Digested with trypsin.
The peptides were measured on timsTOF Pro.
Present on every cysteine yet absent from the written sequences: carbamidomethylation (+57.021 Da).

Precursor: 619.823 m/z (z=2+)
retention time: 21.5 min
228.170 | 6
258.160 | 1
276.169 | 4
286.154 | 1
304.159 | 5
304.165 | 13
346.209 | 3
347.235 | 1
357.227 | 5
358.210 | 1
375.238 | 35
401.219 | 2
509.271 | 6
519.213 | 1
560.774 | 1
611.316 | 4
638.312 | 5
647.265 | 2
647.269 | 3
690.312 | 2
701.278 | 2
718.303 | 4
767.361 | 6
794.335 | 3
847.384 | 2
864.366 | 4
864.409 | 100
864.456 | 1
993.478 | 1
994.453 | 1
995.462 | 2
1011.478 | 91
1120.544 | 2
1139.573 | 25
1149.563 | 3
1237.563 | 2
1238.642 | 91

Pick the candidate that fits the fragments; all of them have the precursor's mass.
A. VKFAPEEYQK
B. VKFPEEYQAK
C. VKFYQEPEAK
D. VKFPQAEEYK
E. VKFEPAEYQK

B, peptide VKFPEEYQAK.

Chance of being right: 99%
Assigned peaks: 346.209 = y3, 509.271 = y4, 638.312 = y5, 767.361 = y6, 864.409 = y7, 1011.478 = y8, 1139.573 = y9, 228.170 = b2, 375.238 = b3, 847.384 = y7-NH3, 994.453 = y8-NH3, 357.227 = b3-H2O, 358.210 = b3-NH3, 611.316 = prec-NH3^2, 1238.642 = prec, 276.169 = int(KF), 647.265 = int(PEEYQ), 718.303 = int(PEEYQA)